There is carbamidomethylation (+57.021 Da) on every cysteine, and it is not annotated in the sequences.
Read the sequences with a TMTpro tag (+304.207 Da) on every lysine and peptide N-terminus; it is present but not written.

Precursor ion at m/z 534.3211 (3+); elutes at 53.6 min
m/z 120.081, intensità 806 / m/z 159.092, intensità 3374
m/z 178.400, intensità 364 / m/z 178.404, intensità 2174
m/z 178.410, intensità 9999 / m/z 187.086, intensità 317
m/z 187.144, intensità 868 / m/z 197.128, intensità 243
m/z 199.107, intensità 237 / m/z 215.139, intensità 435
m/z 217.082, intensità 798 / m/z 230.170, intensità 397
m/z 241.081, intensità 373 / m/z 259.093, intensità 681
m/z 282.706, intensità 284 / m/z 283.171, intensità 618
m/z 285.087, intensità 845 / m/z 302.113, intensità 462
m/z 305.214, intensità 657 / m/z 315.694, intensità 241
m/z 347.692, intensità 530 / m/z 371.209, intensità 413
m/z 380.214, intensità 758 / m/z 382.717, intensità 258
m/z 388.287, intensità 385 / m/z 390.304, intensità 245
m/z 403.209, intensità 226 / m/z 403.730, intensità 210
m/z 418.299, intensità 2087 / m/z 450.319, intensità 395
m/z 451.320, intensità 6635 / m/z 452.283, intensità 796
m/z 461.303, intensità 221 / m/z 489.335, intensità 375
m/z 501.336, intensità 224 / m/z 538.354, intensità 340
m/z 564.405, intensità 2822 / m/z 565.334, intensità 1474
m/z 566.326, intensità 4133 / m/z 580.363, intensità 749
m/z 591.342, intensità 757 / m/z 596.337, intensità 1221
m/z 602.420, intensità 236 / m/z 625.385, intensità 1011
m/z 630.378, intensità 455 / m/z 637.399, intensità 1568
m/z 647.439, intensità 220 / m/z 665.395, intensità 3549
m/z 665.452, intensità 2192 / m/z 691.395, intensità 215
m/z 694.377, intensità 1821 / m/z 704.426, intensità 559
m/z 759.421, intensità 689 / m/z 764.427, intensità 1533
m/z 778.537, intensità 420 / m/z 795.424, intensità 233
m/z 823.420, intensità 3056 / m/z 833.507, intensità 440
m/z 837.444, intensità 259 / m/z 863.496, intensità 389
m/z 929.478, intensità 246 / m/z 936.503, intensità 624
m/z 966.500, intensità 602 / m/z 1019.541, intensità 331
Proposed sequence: LM(ox)EELTLK
How sure: confident, 99%
Runners-up: none found
Molecular formula: C59[13C]14H127N11[15N]4O21S
Calculated mass: 1599.9403 Da
Precursor error: +0.7 ppm
Explained intensity: 35%
Backbone bonds with an ion: 7 of 7
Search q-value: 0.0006
Protein match: Probable ATP-dependent RNA helicase DDX6 (DDX6, P26196)
Organism: Homo sapiens
Precursor neutral mass: 1599.941 Da
Peptide ends: one end was not made by the enzyme
Stretches of unproven order: none
Fragment matches:
451.320  y_1
823.420  b_4
564.405  y_2
665.452  y_3
418.299  b_1
694.377  b_3
565.334  b_2
759.421  b_4-CH4SO
305.214  intact tag
936.503  b_5
630.378  b_3-CH4SO
778.537  y_4
1019.541  b_6-H2O
282.706  y_2++
390.304  a_1
795.424  a_4
501.336  b_2-CH4SO
647.439  y_3-H2O

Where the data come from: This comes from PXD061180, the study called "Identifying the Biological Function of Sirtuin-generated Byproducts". Sample origin: Homo sapiens. Sample details: strain: HCT116; material: cell lysate; extract: soluble fraction after 48-58 °C heat gradient; multiplexed treatments: water control, O-acetyl-ADP-ribose, ADP-ribose, nicotinamide, NAD, AMP (1 mM each). Peptides were produced with trypsin as the protease. Acquisition: HCD on Orbitrap Fusion Lumos.